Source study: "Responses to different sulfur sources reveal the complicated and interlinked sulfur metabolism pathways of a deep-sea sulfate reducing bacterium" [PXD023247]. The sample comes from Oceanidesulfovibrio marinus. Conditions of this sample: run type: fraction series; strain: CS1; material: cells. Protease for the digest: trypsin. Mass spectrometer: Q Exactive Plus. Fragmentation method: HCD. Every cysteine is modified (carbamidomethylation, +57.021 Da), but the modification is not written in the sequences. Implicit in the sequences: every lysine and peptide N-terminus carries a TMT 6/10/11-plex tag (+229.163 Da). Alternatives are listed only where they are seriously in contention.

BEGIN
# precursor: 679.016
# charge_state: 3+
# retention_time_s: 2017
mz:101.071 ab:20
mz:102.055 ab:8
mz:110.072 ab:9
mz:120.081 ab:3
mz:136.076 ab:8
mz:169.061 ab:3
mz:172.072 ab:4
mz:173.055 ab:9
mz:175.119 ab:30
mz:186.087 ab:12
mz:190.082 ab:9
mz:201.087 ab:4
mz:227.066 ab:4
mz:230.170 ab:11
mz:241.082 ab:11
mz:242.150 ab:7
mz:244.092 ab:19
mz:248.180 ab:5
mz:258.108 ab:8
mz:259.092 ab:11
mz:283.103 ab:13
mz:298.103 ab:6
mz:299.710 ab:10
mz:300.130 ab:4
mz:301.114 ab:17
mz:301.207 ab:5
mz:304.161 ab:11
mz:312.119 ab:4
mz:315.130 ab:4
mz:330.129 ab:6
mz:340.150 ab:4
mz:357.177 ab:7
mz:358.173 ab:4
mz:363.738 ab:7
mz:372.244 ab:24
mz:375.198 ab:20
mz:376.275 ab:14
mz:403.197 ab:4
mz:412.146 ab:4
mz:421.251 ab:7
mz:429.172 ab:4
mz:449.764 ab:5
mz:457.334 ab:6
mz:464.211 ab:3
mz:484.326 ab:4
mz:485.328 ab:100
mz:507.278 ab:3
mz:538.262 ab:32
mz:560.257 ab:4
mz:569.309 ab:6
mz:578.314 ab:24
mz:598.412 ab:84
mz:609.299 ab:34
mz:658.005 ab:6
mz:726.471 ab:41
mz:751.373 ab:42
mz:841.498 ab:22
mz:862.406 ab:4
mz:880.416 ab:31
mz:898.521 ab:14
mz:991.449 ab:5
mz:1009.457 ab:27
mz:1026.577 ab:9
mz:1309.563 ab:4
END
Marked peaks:
* 175.119 = y1
* 304.161 = y2
* 375.198 = y3
* 538.262 = y4
* 609.299 = y5
* 751.373 = y7
* 880.416 = y8
* 1009.457 = y9
* 1309.563 = y12
* 301.207 = b1
* 372.244 = b2
* 485.328 = b3
* 598.412 = b4
* 726.471 = b5
* 841.498 = b6
* 898.521 = b7
* 1026.577 = b8
* 358.173 = y3-NH3
* 862.406 = y8-H2O
* 991.449 = y9-H2O
* 560.257 = y10-H2O(2+)
* 457.334 = a3
* 173.055 = int(N[Deamidated]G)
* 186.087 = int(GQ)
* 201.087 = int(EA)
* 241.082 = int(EE-H2O)
* 242.150 = int(IQ)
* 244.092 = int(QN[Deamidated])
* 258.108 = int(QE)
* 259.092 = int(EE)
* 301.114 = int(QN[Deamidated]G)
* 312.119 = int(EEA-H2O)
* 315.130 = int(GQE)
* 330.129 = int(EEA)
* 357.177 = int(IQN[Deamidated])
* 429.172 = int(QN[Deamidated]GQ)
* 101.071 = imm Q
* 102.055 = imm E
* 136.076 = imm Y
* 230.170 = cleaved tag
Putative peptide: AAIIQN[Deamidated]GQEEAAAYAER, secure, 99%
PTMs: deamidation on N6 | Calculated monoisotopic mass: 2034.0221 Da | Intensity explained: 82% | Cleavages seen: 15 of 16 | From protein: V/A-type H+-transporting ATPase subunit E (E8L03_09905, A0ABX6NF81) | Location: 47-63 | Species: Oceanidesulfovibrio marinus | Observed mass: 2034.026 Da | Order not fixed by the main ion series: none